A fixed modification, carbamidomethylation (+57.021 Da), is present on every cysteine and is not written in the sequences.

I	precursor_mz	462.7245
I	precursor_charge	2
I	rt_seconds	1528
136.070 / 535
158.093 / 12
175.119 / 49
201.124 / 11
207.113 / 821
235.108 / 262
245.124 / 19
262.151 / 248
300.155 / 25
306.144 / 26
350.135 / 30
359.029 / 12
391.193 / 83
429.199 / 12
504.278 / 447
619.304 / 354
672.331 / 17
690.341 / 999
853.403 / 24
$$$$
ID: AYADIESR, secure
Modified residues: none; Formula: C39H61N11O15; Share of listed intensity explained: 86%; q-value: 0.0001; Protein match: Nucleoside transporter 1 (NT1, Q8IDM6); Protein positions: 10-17; Protein's organism: Plasmodium falciparum; Measured neutral mass: 923.434 Da
Peak labels: 690.341: y6 | 207.113: a2 | 504.278: y4 | 619.304: y5 | 235.108: b2 | 262.151: y2 | 391.193: y3 | 175.119: y1 | 350.135: internal YAD | 306.144: b3 | 300.155: internal ADI | 853.403: y7 | 245.124: y2-NH3 | 672.331: y6-H2O | 429.199: internal ADIE | 158.093: y1-NH3

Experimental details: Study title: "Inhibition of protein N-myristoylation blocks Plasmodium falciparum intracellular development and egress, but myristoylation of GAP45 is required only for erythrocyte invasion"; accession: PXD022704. The sample was prepared from Plasmodium falciparum 3D7. Saponin-lysed parasites; YnMyr-labelled proteins clicked to AzTB biotin, neutravidin-enriched, reduced, alkylated, on-bead trypsin digested, StageTip desalted; nanoLC C18 50 cm, Q Exactive DDA HCD, label-free quantification. Experimental condition: strain: 3D7; material: schizont-stage parasites (saponin-lysed infected erythrocytes); treatment: vehicle (DMSO); time: 11 hours labelling, 34 to 45 hours post-invasion; medium: RPMI 1640 with Albumax II; extract: YnMyr-labelled proteins, neutravidin enriched. Digestion: trypsin. The spectra were recorded on Q Exactive.